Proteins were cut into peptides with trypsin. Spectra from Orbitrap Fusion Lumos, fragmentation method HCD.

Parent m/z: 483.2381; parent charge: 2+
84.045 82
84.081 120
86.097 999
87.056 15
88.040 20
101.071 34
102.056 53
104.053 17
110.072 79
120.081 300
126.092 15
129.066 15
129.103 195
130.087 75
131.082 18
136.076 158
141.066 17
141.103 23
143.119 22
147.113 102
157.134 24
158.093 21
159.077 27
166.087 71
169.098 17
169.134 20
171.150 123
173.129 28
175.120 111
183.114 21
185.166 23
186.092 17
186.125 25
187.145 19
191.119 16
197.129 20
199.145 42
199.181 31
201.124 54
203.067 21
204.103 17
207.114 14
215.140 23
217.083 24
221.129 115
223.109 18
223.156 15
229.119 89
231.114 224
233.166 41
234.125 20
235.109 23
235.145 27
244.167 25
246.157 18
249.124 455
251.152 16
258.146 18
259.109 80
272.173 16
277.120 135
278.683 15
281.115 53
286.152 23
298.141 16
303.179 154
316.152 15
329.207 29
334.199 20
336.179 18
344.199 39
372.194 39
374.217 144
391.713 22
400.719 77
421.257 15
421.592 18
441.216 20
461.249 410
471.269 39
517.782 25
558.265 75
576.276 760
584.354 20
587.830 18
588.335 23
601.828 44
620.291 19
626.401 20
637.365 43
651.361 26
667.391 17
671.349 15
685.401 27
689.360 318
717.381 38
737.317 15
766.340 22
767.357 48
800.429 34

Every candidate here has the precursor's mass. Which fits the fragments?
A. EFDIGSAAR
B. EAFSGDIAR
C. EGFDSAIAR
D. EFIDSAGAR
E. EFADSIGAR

Option D: EFIDSAGAR. Looking at matched b and y ions, we get 5 for A, 2 for B, 2 for C, 8 for D and 5 for E.

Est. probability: 0.99
Peaks accounted for: 84.045 Imm-E-H2O; 86.097 Imm-L/I; 88.040 Imm-D; 101.071 int AG-CO; 102.056 a1; 120.081 Imm-F; 129.066 int AG; 131.082 int SA-CO; 141.066 int SA-H2O; 158.093 y1-NH3; 159.077 int SA; 175.120 y1; 201.124 int ID-CO; 203.067 int DS; 229.119 int ID; 246.157 y2; 249.124 a2; 259.109 b2-H2O; 277.120 b2; 286.152 y3-NH3; 298.141 int IDS-H2O; 303.179 y3; 316.152 int IDS; 336.179 y7-H2O(2+); 372.194 b3-H2O; 374.217 y4; 461.249 y5; 558.265 y6-H2O; 576.276 y6; 671.349 y7-H2O; 689.360 y7